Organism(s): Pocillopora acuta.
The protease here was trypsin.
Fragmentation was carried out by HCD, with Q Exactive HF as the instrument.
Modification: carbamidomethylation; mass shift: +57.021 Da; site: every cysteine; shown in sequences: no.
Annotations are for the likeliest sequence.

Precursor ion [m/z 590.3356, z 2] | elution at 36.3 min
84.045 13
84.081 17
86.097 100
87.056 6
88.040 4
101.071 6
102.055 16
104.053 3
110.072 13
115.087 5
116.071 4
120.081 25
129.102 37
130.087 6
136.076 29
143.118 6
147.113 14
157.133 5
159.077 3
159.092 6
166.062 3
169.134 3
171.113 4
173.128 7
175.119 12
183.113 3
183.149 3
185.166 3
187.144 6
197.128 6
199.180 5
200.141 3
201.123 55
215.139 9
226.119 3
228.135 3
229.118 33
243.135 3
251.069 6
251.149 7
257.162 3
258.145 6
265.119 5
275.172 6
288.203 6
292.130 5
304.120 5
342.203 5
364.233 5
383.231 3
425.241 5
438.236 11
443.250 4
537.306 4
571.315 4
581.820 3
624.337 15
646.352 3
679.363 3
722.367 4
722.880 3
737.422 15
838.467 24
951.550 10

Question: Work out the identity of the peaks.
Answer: Q-NH3 immonium (84.045), K-NH3 immonium (84.081), L/I immonium (86.097), a1 (88.040), Q immonium (101.071), y1-H2O (129.102), y1-NH3 (130.087), Y immonium (136.076), y1 (147.113), internal LT-CO (187.144), internal LT-H2O (197.128), a2 (201.123), internal LT (215.139), b2 (229.118), y2-H2O (257.162), y2-NH3 (258.145), y2 (275.172), internal YQ (292.130), b3 (342.203), b4-H2O (425.241), y3 (438.236), b4 (443.250), y4 (537.306), precursor-NH3 2+ (581.820), y5 (624.337), y6 (737.422), y7 (838.467), y8 (951.550)

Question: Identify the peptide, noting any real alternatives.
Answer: DLLTLSVYQK
Confidence in the match: confident, 99%

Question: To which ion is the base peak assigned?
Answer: The m/z 86.097 peak is L/I immonium, meaning the immonium ion of leucine or isoleucine.

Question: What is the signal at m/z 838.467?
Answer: That peak, m/z 838.467, is y7: the last 7 residues (TLSVYQK), charge 1+.

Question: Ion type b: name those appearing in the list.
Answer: b2, b3 and b4.